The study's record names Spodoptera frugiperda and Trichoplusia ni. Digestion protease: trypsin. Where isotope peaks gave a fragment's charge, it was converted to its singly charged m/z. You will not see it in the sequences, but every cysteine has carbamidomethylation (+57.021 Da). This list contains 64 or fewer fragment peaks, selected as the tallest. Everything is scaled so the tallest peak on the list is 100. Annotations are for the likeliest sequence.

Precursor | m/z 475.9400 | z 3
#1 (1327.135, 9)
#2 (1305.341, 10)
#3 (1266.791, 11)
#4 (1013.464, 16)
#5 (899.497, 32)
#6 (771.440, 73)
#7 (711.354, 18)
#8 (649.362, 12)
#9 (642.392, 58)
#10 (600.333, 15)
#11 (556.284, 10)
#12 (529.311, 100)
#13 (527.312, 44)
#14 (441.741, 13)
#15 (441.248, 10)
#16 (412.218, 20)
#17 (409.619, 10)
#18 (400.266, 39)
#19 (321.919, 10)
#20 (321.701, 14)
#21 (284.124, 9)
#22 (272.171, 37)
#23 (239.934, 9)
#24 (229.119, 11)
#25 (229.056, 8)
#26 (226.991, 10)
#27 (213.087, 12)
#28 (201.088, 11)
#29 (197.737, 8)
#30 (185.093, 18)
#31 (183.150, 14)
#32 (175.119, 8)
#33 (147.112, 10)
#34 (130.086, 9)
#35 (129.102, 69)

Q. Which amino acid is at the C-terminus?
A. R = arginine.

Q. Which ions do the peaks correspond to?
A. {"y4": 529.311, "y6": 771.440, "y5": 642.392, "b5": 527.312, "y3": 400.266, "y2": 272.171, "y7": 899.497, "y5++": 321.701, "y7-NH3++": 441.741, "y11++": 649.362, "EA internal": 201.088, "VE internal": 229.119, "y7-H2O++": 441.248, "y1": 175.119}

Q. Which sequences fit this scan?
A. KVEAVQEIEKPR
Reliability: high

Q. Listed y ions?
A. y1, y2, y3, y4, y5, y6, y7 and y11.

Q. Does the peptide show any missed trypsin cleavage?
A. 1 missed: after K1.

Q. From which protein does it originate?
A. Chromobox protein homolog 1-like (LOC113496644, A0A7E5VTQ3, Trichoplusia ni), residues 160 to 171.

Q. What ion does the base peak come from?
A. The identity of the m/z 529.311 peak is y4: the last 4 residues (EKPR), charge 1+.